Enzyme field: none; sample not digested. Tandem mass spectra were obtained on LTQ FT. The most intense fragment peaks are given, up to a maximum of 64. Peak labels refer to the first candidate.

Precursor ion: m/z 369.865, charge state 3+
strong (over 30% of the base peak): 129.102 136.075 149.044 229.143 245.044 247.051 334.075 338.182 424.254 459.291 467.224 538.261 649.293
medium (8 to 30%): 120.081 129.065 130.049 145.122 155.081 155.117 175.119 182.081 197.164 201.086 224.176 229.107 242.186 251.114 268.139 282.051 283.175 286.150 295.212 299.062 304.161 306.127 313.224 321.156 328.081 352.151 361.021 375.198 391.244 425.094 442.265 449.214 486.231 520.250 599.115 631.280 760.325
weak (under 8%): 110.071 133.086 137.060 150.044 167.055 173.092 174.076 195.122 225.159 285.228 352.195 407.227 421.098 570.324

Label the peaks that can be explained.
182.08 -> y1, 338.18 -> y2, 467.22 -> y3, 538.26 -> y4, 242.19 -> b2, 313.22 -> b3, 442.27 -> b4, 570.32 -> b5, 321.16 -> y2-NH3, 449.21 -> y3-H2O, 520.25 -> y4-H2O, 649.29 -> y5-NH3, 224.18 -> b2-H2O, 225.16 -> b2-NH3, 295.21 -> b3-H2O, 424.25 -> b4-H2O, 285.23 -> a3, 136.08 -> imm(Y)

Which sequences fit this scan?
- KLAEQAERY (0.99)

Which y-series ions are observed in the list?
y1, y2, y3 and y4.

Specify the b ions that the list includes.
b2, b3, b4 and b5.

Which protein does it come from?
14-3-3 protein sigma (SFN, P31947), residues 11 to 19 (not unique: other genes encoding it, 4).